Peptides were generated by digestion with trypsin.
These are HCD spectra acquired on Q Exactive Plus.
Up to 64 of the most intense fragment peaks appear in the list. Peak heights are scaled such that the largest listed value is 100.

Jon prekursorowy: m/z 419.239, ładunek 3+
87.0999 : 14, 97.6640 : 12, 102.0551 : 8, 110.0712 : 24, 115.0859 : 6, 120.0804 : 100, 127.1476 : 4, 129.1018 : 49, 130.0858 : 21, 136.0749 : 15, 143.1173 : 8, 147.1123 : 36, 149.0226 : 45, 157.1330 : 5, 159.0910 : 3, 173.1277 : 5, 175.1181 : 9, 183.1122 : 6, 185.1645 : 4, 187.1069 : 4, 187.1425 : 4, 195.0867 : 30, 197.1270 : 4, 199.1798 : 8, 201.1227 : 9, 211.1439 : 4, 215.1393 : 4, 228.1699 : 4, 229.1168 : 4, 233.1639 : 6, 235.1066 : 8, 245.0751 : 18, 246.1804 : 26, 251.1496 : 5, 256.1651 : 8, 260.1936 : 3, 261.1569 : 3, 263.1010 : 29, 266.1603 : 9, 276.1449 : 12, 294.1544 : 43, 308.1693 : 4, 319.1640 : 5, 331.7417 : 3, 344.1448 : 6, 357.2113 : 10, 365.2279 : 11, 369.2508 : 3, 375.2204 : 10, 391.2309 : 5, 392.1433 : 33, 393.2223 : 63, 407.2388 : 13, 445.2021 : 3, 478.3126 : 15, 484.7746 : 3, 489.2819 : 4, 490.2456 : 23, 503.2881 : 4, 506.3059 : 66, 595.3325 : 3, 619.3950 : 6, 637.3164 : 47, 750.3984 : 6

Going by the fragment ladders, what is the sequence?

The uncharged mass of the precursor at m/z 419.239 (3+) is 1254.695 Da.

y ions, from the C-terminus, starting at water plus a proton (19.018):
y1 147.1123: +128.0945 = K
y2 246.1804: +99.0681 = V
y3 375.2204: +129.0400 = E
y4 490.2456: +115.0252 = D
y5 637.3164: +147.0708 = F
y6 750.3984: +113.0820 = L/I
Final y -> MH+: 505.30 = a gap (residues unknown)

b ions, from the N-terminus, starting at a proton (1.007):
b2 195.0867: +194.0794 = a gap, perhaps G + H
b3 294.1544: +99.0677 = V
b4 393.2223: +99.0679 = V
b5 506.3059: +113.0836 = L/I
b6 619.3950: +113.0891 = L/I

These steps get as far as <194.0794>VVLLFDEVK, leaving the gaps open. Mass does not tell L from I, so L stands for either.

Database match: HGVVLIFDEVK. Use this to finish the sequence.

- HG: calculated 194.080, observed 194.0794
The peptide's calculated mass is 1254.697 Da.

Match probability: 99%
Ions assigned: Imm-E = 102.06, Imm-H = 110.07, Imm-F = 120.08, y1-H2O = 129.10, y1-NH3 = 130.09, y1 = 147.11, b2 = 195.09, EV-CO internal = 201.12, y2-H2O = 228.17, EV internal = 229.12, IF-CO internal = 233.16, FD-CO internal = 235.11, DE internal = 245.08, y2 = 246.18, GVV internal = 256.17, IF internal = 261.16, FD internal = 263.10, a3 = 266.16, b3-H2O = 276.14, b3 = 294.15, y5(2+) = 319.16, DEV internal = 344.14, y3-H2O = 357.21, a4 = 365.23, GVVL internal = 369.25, y3 = 375.22, FDE internal = 392.14, b4 = 393.22, a5 = 478.31, y4 = 490.25, b5 = 506.31, b6 = 619.40, y5 = 637.32, y6 = 750.40